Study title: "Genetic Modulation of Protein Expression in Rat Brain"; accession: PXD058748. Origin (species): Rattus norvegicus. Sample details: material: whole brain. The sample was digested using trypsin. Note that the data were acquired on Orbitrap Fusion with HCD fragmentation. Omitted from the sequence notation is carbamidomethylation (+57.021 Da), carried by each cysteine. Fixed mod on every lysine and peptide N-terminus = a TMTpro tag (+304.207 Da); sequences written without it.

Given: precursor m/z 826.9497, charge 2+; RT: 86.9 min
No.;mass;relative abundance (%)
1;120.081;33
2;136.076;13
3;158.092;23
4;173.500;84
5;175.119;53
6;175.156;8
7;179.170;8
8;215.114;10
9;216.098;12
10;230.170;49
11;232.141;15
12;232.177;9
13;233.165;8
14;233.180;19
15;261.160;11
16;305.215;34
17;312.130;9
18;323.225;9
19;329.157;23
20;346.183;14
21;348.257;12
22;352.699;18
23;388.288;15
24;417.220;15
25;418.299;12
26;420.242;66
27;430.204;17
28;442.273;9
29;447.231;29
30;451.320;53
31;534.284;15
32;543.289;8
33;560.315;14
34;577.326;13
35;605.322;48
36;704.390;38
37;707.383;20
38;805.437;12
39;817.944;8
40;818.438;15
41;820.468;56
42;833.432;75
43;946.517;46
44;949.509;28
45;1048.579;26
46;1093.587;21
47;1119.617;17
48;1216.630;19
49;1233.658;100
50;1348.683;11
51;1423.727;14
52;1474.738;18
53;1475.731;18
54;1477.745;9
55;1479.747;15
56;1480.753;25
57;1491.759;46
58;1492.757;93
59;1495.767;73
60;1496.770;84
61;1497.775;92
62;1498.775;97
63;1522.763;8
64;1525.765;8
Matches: {"DNAVEIFLTNGR": "99%"}
Error: -0.3 ppm; Backbone bonds with an ion: 11 of 11; Observed mass: 1651.885 Da
Assigned peaks:
* 175.119 = y1
* 232.141 = y2
* 346.183 = y3
* 447.231 = y4
* 560.315 = y5
* 707.383 = y6
* 820.468 = y7
* 949.509 = y8
* 1048.579 = y9
* 1119.617 = y10
* 1233.658 = y11
* 420.242 = b1
* 534.284 = b2
* 605.322 = b3
* 704.390 = b4
* 833.432 = b5
* 946.517 = b6
* 1093.587 = b7
* 158.092 = y1-17
* 215.114 = y2-17
* 329.157 = y3-17
* 430.204 = y4-17
* 543.289 = y5-17
* 1216.630 = y11-17
* 577.326 = a3
* 805.437 = a5
* 817.944 = precursor-18^2+
* 818.438 = precursor-17^2+
* 216.098 = internal TN
* 233.165 = internal IF-28
* 261.160 = internal IF
* 120.081 = F immonium
* 305.215 = whole tag